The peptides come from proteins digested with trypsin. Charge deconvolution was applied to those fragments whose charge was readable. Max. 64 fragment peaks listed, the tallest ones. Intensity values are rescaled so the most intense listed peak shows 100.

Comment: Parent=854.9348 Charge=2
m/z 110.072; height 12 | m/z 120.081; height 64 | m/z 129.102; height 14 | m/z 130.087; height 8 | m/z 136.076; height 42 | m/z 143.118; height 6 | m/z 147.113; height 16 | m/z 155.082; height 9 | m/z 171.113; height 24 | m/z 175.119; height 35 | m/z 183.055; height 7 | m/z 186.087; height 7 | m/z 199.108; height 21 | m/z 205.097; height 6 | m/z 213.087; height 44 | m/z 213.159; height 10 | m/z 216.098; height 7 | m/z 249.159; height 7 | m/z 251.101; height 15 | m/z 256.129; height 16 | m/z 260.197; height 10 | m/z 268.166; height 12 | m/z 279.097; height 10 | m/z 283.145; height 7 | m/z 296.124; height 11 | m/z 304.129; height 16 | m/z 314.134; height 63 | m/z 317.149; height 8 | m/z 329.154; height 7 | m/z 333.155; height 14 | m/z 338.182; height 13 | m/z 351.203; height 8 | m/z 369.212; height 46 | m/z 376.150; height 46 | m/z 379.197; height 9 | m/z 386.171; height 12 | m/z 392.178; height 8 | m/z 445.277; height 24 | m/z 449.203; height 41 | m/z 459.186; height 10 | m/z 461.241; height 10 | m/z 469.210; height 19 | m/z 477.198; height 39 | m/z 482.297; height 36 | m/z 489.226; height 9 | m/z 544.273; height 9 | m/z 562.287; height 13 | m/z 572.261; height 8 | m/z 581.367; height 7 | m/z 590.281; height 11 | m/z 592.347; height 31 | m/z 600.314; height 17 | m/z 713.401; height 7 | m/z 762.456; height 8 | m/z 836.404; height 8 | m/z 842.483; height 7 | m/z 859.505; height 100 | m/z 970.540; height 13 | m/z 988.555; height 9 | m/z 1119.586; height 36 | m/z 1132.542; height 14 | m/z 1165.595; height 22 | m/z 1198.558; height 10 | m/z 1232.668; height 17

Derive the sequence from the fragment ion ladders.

Given a precursor m/z of 854.9348 and a charge of 2+, the neutral mass equals 1707.855 Da.

y series read C-terminus first; origin at water plus a proton (19.018):
y1 147.113: +128.095 = K
y2 260.197: +113.084 = L/I
y4 445.277: +185.080 = a mass that would fit A + N, or G + Q
y5 592.347: +147.070 = F
y7 762.456: +170.109 = a mass that would fit A + V, or G + L/I
y8 859.505: +97.049 = P
y9 988.555: +129.050 = E
y10 1119.586: +131.031 = M
y11 1232.668: +113.082 = L/I
Mass difference, last y ion to MH+: 476.19 = residues left unassigned

In the b series, reading runs from the N-terminus and begins at a proton (1.007):
b2 199.108: +198.101 = a mass that would fit P + T
b3 314.134: +115.026 = D
b4 477.198: +163.064 = Y
b5 590.281: +113.083 = L/I

Combined: [gap 198.101]DYLMEP[gap 170.109]F[gap 185.080]LK. These steps give only the mass of each gap. I and L are not distinguished.

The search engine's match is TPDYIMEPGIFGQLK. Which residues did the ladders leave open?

The gap of 198.101 is TP, calculated 198.100.
The gap of 170.109 is GI, calculated 170.106.
The gap of 185.080 is GQ, calculated 185.080.
Calculated mass 1707.854 Da; observed 1707.855 Da.

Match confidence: 0.99
Explained peaks: 120.081 is imm. F, 129.102 is y1-H2O+, 130.087 is y1-NH3+, 136.076 is imm. Y, 147.113 is y1+, 155.082 is internal PG, 171.113 is a2+, 186.087 is internal GQ, 199.108 is b2+, 205.097 is internal FG, 213.087 is internal PD, 251.101 is internal DY-CO, 260.197 is y2+, 268.166 is internal PGI, 279.097 is internal DY, 296.124 is b3-H2O+, 314.134 is b3+, 333.155 is internal FGQ, 376.150 is internal PDY, 445.277 is y4+, 449.203 is a4+, 459.186 is b4-H2O+, 477.198 is b4+, 562.287 is a5+, 590.281 is b5+, 592.347 is y5+, 600.314 is internal PGIFGQ, 762.456 is y7+, 842.483 is y8-NH3+, 859.505 is y8+, 970.540 is y9-H2O+, 988.555 is y9+, 1119.586 is y10+, 1232.668 is y11+